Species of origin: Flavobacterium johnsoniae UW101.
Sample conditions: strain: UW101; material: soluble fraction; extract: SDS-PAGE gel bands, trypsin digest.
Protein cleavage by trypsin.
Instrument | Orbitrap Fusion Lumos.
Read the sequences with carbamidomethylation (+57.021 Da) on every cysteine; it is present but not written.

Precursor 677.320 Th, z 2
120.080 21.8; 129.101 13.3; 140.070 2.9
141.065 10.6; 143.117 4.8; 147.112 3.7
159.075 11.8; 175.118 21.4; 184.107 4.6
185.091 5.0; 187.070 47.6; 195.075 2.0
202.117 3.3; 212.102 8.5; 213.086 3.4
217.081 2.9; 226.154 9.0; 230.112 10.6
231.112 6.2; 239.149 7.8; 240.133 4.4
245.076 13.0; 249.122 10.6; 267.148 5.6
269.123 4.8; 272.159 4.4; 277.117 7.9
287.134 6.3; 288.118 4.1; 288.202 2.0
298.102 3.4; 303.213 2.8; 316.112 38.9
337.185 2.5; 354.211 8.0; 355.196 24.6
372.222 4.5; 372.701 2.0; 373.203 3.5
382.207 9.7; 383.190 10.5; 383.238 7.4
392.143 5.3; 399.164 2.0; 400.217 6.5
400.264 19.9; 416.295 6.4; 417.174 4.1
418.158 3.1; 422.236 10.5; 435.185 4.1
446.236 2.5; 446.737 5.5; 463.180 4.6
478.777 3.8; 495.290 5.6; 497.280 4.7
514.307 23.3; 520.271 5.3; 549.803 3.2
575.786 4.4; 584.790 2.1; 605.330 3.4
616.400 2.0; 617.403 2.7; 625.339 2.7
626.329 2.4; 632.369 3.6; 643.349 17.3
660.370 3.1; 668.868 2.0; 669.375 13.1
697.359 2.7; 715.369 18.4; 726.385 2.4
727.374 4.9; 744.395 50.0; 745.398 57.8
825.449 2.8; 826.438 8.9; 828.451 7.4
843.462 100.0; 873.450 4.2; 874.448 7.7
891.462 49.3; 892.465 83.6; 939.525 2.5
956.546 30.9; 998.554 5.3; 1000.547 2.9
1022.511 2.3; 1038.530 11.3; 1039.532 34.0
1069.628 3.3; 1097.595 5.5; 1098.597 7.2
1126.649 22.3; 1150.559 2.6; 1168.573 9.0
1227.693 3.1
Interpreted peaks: 175.118 [y(1) +R] | 303.213 [y(2) +K] | 400.264 [y(3) +P] | 514.307 [y(4) +N] | 643.349 [y(5) +E] | 744.395 [y(6) +T] | 372.701 [y(6)^2+] | 891.462 [y(7) +F] | 446.236 [y(7)^2+] | 1038.530 [y(8) +F] | 187.070 [b(2) +AD] | 316.112 [b(3) +E] | 463.180 [b(4) +F] | 383.238 [y(3)-NH3] | 497.280 [y(4)-NH3] | 625.339 [y(5)-H2O] | 726.385 [y(6)-H2O] | 727.374 [y(6)-NH3] | 873.450 [y(7)-H2O] | 298.102 [b(3)-H2O] | 159.075 [a(2)] | 288.118 [a(3)] | 435.185 [a(4)] | 392.143 [internal-DEF] | 120.080 [immonium F]
First choice: ADEFFTENPKR - 0.99
Chemical formula: C60H88N16O20
Cleavages seen: 9 of 10
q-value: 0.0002
Protein match: GH3 auxin-responsive promoter (Fjoh_1025, A5FL67)
Protein positions: 305-315
Neutral mass: 1352.625 Da
Order not shown by the fragments: A1-D2